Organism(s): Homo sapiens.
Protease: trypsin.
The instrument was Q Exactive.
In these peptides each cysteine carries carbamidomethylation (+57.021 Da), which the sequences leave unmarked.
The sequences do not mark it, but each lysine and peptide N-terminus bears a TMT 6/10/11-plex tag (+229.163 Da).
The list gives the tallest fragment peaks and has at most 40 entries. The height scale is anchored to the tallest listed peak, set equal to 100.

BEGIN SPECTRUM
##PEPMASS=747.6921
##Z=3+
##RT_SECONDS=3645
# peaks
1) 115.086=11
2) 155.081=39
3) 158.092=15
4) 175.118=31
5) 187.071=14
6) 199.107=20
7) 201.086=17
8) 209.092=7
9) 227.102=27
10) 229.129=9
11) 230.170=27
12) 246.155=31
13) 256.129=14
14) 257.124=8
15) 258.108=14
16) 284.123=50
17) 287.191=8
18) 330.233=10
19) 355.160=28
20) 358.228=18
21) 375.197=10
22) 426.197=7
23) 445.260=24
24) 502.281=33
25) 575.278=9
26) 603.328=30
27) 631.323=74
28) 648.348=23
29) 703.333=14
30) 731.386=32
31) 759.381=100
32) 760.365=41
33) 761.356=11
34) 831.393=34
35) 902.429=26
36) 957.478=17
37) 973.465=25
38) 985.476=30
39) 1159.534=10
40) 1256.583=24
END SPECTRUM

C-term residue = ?
The residue is arginine (R).

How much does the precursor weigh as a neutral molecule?
2240.054 Da, which is the difference m/z − 1.00728 multiplied by 3.

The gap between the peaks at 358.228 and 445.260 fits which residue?
With a residue mass of 87.032, serine (S) matches the gap of 87.032.

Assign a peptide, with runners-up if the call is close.
  GASGEQPEPGEAAAGGAAEEAR [99%]

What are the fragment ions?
{"PG internal": 155.081, "y1-17": 158.092, "y1": 175.118, "GE internal": 187.071, "PE-28 internal": 199.107, "EA internal": 201.086, "PE-18 internal": 209.092, "PE internal": 227.102, "y2-17": 229.129, "cleaved tag": 230.170, "y2": 246.155, "AAGG internal": 257.124, "EQ internal": 258.108, "EPG internal": 284.123, "b1": 287.191, "a2": 330.233, "EQP internal": 355.160, "b2": 358.228, "y3": 375.197, "PGEAA internal": 426.197, "b3": 445.260, "b4": 502.281, "y5": 575.278, "a5": 603.328, "b5": 631.323, "y7": 703.333, "a6": 731.386, "b6": 759.381, "y9": 831.393, "y10": 902.429, "a8": 957.478, "y11": 973.465, "b8": 985.476, "y13": 1159.534, "y14": 1256.583}

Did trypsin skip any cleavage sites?
Missed sites: 0.

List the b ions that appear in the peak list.
b1, b2, b3, b4, b5, b6 and b8.